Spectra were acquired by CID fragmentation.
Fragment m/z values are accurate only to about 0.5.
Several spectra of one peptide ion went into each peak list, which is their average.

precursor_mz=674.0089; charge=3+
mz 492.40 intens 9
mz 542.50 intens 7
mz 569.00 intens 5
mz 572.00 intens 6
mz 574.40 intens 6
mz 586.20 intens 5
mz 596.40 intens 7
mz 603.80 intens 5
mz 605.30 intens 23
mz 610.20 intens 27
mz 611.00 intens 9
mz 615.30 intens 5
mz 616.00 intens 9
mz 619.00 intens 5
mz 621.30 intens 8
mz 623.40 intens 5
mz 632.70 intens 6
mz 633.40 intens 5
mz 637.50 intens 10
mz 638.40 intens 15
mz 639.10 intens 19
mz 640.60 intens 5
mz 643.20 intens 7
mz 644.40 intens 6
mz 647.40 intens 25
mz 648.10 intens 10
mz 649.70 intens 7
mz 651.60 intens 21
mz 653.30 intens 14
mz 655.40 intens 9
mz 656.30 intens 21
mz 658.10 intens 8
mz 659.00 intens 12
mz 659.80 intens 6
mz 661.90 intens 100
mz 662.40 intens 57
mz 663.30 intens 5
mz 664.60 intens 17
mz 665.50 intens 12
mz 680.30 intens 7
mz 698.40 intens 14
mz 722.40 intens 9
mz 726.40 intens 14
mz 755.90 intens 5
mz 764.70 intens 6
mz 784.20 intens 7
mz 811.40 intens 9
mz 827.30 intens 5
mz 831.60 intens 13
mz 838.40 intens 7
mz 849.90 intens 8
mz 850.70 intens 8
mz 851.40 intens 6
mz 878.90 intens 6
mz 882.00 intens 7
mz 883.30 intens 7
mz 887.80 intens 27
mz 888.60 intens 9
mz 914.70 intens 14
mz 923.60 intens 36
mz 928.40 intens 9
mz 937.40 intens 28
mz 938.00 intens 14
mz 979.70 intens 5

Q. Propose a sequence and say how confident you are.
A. {"SSPSPIELTEQETEFVVK": 0.99}

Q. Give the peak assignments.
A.
661.90,y11 2+
923.60,y16 2+
937.40,b17 2+
605.30,y10 2+
698.40,b7
726.40,y12 2+
831.60,y14 2+
811.40,b8
722.40,y6
492.40,y4
621.30,y5
680.30,b7-H2O
851.40,y7

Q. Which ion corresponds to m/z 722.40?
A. Assignment for m/z 722.40: y6, i.e. the last 6 residues (TEFVVK), charge 1+.

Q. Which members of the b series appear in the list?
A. b7, b8 and b17.